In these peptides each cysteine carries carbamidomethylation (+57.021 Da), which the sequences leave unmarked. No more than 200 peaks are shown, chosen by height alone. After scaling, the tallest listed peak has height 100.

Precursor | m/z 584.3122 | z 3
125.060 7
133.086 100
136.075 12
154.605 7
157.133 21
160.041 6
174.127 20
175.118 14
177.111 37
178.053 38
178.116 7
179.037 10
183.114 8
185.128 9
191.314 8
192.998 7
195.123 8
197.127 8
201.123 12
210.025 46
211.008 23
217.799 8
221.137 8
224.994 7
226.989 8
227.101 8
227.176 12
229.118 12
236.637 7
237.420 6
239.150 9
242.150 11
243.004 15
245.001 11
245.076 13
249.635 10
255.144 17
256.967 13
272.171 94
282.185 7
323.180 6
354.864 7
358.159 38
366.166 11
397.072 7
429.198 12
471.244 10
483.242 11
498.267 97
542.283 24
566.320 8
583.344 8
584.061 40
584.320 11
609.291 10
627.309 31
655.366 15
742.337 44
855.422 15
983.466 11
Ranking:
1. LALDELLQLDEPEPR (prob. 0.99)
Mods: none; Elemental formula: C77H127N19O27; Theoretical neutral mass: 1749.9149 Da; Error: -0.1 ppm; Backbone bonds with an ion: 10 of 14; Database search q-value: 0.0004; Source protein: Adenosine deaminase domain-containing protein 1 (Adad1, Q5SUE7); Position in protein: 199-213; Residues the ladder does not order: L1-A2, L3-E5, P12-E13
Assigned peaks: 157.133: a2+; 175.118: y1+; 185.128: b2+; 201.123: int. LD-CO; 227.101: int. EP; 227.176: int. LL; 229.118: int. LD; 242.150: int. LQ; 245.076: int. DE; 249.635: y4++; 255.144: y2-NH3+; 272.171: y2+; 358.159: int. LDE; 429.198: int. ALDE; 471.244: int. LDEL; 483.242: y8-H2O++; 498.267: y4+; 542.283: b5+; 609.291: y5-H2O+; 627.309: y5+; 655.366: b6+; 742.337: y6+; 855.422: y7+; 983.466: y8+

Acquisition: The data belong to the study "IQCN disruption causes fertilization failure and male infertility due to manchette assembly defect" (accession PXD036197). The sample analysed here came from Mus musculus. The study examines how loss of the IQ-motif protein IQCN causes sperm head defects and fertilization failure. Calmodulin was immunoprecipitated from testes of wild-type and Iqcn knockout mice (two per group) and co-precipitated proteins were quantified label-free by LC-MS to find calmodulin-binding proteins altered by IQCN loss. Conditions of this sample: strain: C57BL/6J; material: testis; time: 8 weeks of age; extract: calmodulin immunoprecipitation eluate. The proteins had been digested by trypsin. Acquisition was done on Q Exactive HF. The peak lists were processed by MaxQuant, which moves fragments of known charge to their 1+ m/z.